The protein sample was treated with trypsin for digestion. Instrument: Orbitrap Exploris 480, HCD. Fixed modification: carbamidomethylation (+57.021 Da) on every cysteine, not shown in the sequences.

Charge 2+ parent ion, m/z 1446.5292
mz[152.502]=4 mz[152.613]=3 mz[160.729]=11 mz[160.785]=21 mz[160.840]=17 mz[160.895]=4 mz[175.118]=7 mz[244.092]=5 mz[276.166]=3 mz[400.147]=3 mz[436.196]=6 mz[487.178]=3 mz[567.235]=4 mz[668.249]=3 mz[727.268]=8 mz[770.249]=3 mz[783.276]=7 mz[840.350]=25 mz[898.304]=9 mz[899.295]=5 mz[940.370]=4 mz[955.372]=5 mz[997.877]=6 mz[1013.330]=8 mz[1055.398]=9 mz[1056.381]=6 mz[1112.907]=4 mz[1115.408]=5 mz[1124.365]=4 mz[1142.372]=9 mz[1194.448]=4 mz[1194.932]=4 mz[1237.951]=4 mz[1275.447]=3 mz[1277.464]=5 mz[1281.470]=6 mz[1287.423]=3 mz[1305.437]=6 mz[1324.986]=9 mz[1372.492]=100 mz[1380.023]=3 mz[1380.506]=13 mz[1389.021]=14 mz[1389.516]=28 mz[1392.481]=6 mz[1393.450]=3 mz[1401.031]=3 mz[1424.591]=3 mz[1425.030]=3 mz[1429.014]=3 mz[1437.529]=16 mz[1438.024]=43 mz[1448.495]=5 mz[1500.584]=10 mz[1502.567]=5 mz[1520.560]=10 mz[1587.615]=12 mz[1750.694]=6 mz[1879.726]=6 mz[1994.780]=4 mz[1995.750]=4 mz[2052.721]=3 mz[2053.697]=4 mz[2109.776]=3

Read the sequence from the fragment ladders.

The precursor's neutral mass is 2891.044 Da, given m/z 1446.5292 and charge 2+.

The y ions, taken from the C-terminus, build up from water plus a proton (19.018):
y1 175.118: +156.100 = R
y2 276.166: +101.048 = T
y3 436.196: +160.030 = C(+57.02)
y4 567.235: +131.039 = M
y5 727.268: +160.033 = C(+57.02)
y6 840.350: +113.082 = L/I
y7 955.372: +115.022 = D
y8 1115.408: +160.036 = C(+57.02)
y9 1275.447: +160.039 = C(+57.02)
y10 1372.492: +97.045 = P
y11 1500.584: +128.092 = K
y12 1587.615: +87.031 = S
y13 1750.694: +163.079 = Y
y14 1879.726: +129.032 = E
y16 2109.776: +230.050 = tentatively D + D
End of the y ladder to MH+: 782.28 = a gap that this step does not resolve

b ions read from the N-terminal end; the starting point is a proton (1.007):
b2 244.092: +243.085 = a gap, perhaps D + Q, or E + N, or G + W
b 668.249: +424.157 = a gap that this step does not resolve
b 783.276: +115.027 = D
b 898.304: +115.028 = D
b 1013.330: +115.026 = D
b 1142.372: +129.042 = E
b 1305.437: +163.065 = Y
b 1392.481: +87.044 = S
b 1520.560: +128.079 = K

Together the steps give <gap 243.085><gap 424.157>DDDEYSKPCCDLCMCTR, with each open stretch written as its mass. L = Leu or Ile.

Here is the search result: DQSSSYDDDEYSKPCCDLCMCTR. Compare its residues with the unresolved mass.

DQ accounts for the 243.085 gap (calc. 243.086).
SSSY accounts for the 424.157 gap (calc. 424.159).
Total: 2891.045 Da calculated, 2891.044 Da from the precursor.

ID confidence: 0.99
Annotated peaks: y1 at 175.118, b2 at 244.092, y2 at 276.166, b4-18 at 400.147, y3 at 436.196, b5-18 at 487.178, y4 at 567.235, b6 at 668.249, y5 at 727.268, b7 at 783.276, y6 at 840.350, b8 at 898.304, y14^2+ at 940.370, y7 at 955.372, y15^2+ at 997.877, b9 at 1013.330, y16^2+ at 1055.398, y17^2+ at 1112.907, y8 at 1115.408, b10-18 at 1124.365, b10 at 1142.372, y18^2+ at 1194.448, y19^2+ at 1237.951, y9 at 1275.447, y20^2+ at 1281.470, b11-18 at 1287.423, b11 at 1305.437, y21^2+ at 1324.986, y10 at 1372.492, y22-17^2+ at 1380.506, y22^2+ at 1389.021, y22^2+ M+1 at 1389.516, b12 at 1392.481, precursor-18^2+ at 1437.529, precursor-17^2+ at 1438.024, y11 at 1500.584, b13-18 at 1502.567, b13 at 1520.560, y12 at 1587.615, y13 at 1750.694, y14 at 1879.726, b17 at 2052.721, y16 at 2109.776